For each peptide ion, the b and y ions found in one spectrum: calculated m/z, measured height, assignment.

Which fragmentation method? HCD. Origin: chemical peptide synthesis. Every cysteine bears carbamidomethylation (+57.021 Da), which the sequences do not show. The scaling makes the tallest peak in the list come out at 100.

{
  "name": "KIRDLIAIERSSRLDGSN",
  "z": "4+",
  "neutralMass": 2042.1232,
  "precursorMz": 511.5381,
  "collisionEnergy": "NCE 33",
  "mz": [133.061,220.093,242.186,257.161,277.114,313.703,370.245,405.763,513.314,560.771,589.679,601.322,608.687,617.313,637.697,639.017,652.831,709.373,765.915],
  "rel_int": [72.5,5.1,8.5,13.3,10.8,9.4,10.2,1.6,10.7,5.8,6.5,16.8,4.6,30.9,11.1,59.1,100.0,13.3,10.0],
  "label": ["y1","y2","b2","b4²⁺","y3","b5²⁺","b6²⁺","b7²⁺","b4","y10²⁺","b15³⁺","y16³⁺","b16³⁺","y11²⁺","b17³⁺","y17³⁺","y12²⁺","y13²⁺","y14²⁺"]
}

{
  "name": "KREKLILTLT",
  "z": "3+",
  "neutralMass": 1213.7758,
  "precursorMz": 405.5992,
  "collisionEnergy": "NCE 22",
  "mz": [120.066,233.150,328.216,384.758,441.300,491.824,542.341,548.366,655.425,768.509,881.593,982.641],
  "rel_int": [39.3,3.9,2.4,2.5,8.1,44.0,1.0,100.0,1.3,2.7,4.9,0.8],
  "label": ["y1","y2","b5²⁺","b6²⁺","b7²⁺","b8²⁺","b4","b9²⁺","b5","b6","b7","b8"]
}

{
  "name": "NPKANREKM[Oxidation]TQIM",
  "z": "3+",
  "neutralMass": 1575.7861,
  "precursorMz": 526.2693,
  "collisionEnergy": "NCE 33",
  "mz": [150.058,212.103,263.142,263.143,340.198,525.278,526.765,543.280,593.803,619.305,657.833,683.352,714.375,731.879],
  "rel_int": [81.6,10.8,30.6,30.6,5.5,7.3,57.1,6.1,17.2,10.1,100.0,26.2,26.4,28.7],
  "label": ["y1","b2","y2","b5²⁺","b3","b5","y8²⁺","b9²⁺","b10²⁺","y10²⁺","b11²⁺","y11²⁺","b12²⁺","y12²⁺"]
}

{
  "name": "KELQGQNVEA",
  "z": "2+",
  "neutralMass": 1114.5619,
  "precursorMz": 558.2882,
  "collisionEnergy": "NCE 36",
  "mz": [219.098,258.145,278.658,318.166,342.687,371.229,399.709,432.209,449.243,499.287,556.309,684.367,745.348,798.410,897.479,1026.521],
  "rel_int": [12.3,8.7,3.5,2.5,5.9,23.9,18.4,2.1,13.5,27.8,12.7,40.9,0.7,100.0,27.8,1.1],
  "label": ["y2","b2","b5²⁺","y3","b6²⁺","b3","b7²⁺","y4","b8²⁺","b4","b5","b6","y7","b7","b8","b9"]
}

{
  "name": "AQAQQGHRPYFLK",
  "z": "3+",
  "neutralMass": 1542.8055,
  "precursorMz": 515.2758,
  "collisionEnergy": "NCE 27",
  "mz": [136.074,147.113,200.103,260.197,271.140,399.199,412.245,439.223,509.285,573.314,637.344,642.815,667.381,672.862,699.357,736.891,1017.563],
  "rel_int": [0.3,3.1,17.7,1.3,2.7,0.6,0.8,0.6,3.5,6.5,11.1,2.7,2.2,100.0,3.8,3.3,1.2],
  "label": ["immonium Y","y1","b2","y2","b3","b4","y6²⁺","b8²⁺","y8²⁺","y9²⁺","y10²⁺","b11²⁺","y5","y11²⁺","b12²⁺","y12²⁺","y8"]
}

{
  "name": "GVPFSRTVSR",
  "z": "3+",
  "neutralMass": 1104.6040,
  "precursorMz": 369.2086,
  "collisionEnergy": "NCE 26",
  "mz": [157.097,175.119,353.204,361.219,426.738,462.267,466.253,475.264,488.250],
  "rel_int": [5.6,6.8,15.3,0.5,52.3,1.9,3.8,100.0,0.5],
  "label": ["b2","y1","y6²⁺","y3","y7²⁺","y4","b9²⁺","y8²⁺","b5"]
}

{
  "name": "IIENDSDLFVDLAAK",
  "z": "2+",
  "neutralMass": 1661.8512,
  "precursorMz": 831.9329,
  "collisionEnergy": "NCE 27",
  "mz": [147.113,218.150,227.175,289.187,356.218,402.271,470.261,517.298,585.288,616.366,718.849,763.435,775.391,787.347,876.519,900.431,991.546,1078.578,1193.605,1307.648,1436.690,1549.774],
  "rel_int": [11.9,21.8,100.0,25.0,26.1,21.1,5.8,40.7,12.3,32.2,12.4,52.2,9.6,11.4,23.9,4.9,27.0,39.3,28.7,49.7,70.5,5.7],
  "label": ["y1","y2","b2","y3","b3","y4","b4","y5","b5","y6","y13²⁺","y7","y14²⁺","b7","y8","b8","y9","y10","y11","y12","y13","y14"]
}

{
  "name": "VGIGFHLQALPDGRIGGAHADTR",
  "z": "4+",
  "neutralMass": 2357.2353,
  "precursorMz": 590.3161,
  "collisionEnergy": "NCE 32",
  "mz": [157.097,175.119,270.181,276.167,300.148,327.203,370.864,391.194,441.557,479.252,555.792,583.311,599.290,611.330,613.305,628.998,661.832,678.021,695.033,697.028,718.374,734.722,753.730,753.892,817.922,874.464,880.484,923.510,942.993],
  "rel_int": [15.3,13.6,3.1,87.7,4.9,3.1,21.1,2.3,29.4,2.3,59.7,4.7,2.4,4.2,8.0,17.5,100.0,4.8,6.5,29.1,12.1,22.3,78.1,17.9,15.1,13.8,5.4,16.3,3.4],
  "label": ["b2","y1","b3","y2","y5²⁺","b4","y11³⁺","y3","y13³⁺","y14³⁺","y11²⁺","y17³⁺","y5","b6","y12²⁺","y18³⁺","y13²⁺","y19³⁺","b21³⁺","y20³⁺","y14²⁺","y21³⁺","y22³⁺","y15²⁺","y16²⁺","y17²⁺","b18²⁺","b9","y18²⁺"]
}

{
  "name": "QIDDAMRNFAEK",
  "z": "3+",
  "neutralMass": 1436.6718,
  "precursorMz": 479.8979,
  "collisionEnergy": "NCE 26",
  "mz": [147.113,242.150,276.155,347.193,382.706,448.226,483.745,494.261,541.258,598.772,608.304,646.290,655.314],
  "rel_int": [9.9,0.9,3.9,3.5,3.4,10.6,28.9,0.7,26.0,100.0,0.8,3.8,9.3],
  "label": ["y1","b2","y2","y3","y6²⁺","y7²⁺","y8²⁺","y4","y9²⁺","y10²⁺","y5","b11²⁺","y11²⁺"]
}

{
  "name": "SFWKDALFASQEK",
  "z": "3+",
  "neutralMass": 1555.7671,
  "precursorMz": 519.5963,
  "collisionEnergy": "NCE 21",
  "mz": [147.113,235.108,246.127,276.155,281.645,355.179,368.177,404.214,411.721,421.187,424.719,491.246,498.253,533.771,549.282,562.283,568.801,661.841,664.309,709.352,735.346,822.436,848.430,995.499,1008.500],
  "rel_int": [1.2,19.3,1.3,2.0,10.4,48.9,4.7,3.9,5.7,2.8,10.3,51.1,12.0,3.9,1.1,95.2,7.8,100.0,3.0,82.1,49.2,2.7,72.0,10.0,4.3],
  "label": ["y1","b2","y4²⁺","y2","y5²⁺","y6²⁺","b6²⁺","y3","y7²⁺","b3","b7²⁺","y4","b8²⁺","b9²⁺","b4","y5","y10²⁺","y11²⁺","b5","y6","b6","y7","b7","b8","y9"]
}

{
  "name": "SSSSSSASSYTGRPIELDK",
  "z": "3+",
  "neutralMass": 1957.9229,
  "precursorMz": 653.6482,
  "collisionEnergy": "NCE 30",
  "mz": [147.113,175.071,262.103,262.140,349.135,375.224,504.266,514.790,596.322,639.838,683.354,714.403,718.873,762.389,805.905,849.421,892.937,927.526,936.453,1028.573,1191.637,1278.669,1365.701],
  "rel_int": [25.0,58.3,3.6,18.3,3.4,14.2,8.8,3.3,9.5,18.5,64.5,11.0,57.2,93.5,100.0,72.3,77.2,7.9,6.4,10.5,7.7,8.3,8.7],
  "label": ["y1","b2","b3","y2","b4","y3","y4","y9²⁺","y10²⁺","y11²⁺","y12²⁺","y6","y13²⁺","y14²⁺","y15²⁺","y16²⁺","y17²⁺","y8","y18²⁺","y9","y10","y11","y12"]
}

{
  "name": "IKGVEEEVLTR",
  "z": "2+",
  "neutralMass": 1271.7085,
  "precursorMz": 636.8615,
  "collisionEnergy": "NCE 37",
  "mz": [175.119,242.186,276.167,299.208,389.251,488.319,580.320,617.362,746.404,875.447,974.515,1031.537,1159.632],
  "rel_int": [19.1,8.6,4.6,2.1,5.9,10.9,26.0,10.6,15.6,26.0,11.2,100.0,3.7],
  "label": ["y1","b2","y2","b3","y3","y4","y10²⁺","y5","y6","y7","y8","y9","y10"]
}

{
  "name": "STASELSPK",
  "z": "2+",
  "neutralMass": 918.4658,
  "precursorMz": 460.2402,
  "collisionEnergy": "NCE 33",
  "mz": [147.113,189.087,244.166,330.682,331.198,444.282,573.324,660.356,731.393,832.441],
  "rel_int": [38.3,39.9,100.0,3.0,39.1,20.3,12.2,69.7,99.4,3.6],
  "label": ["y1","b2","y2","y6²⁺","y3","y4","y5","y6","y7","y8"]
}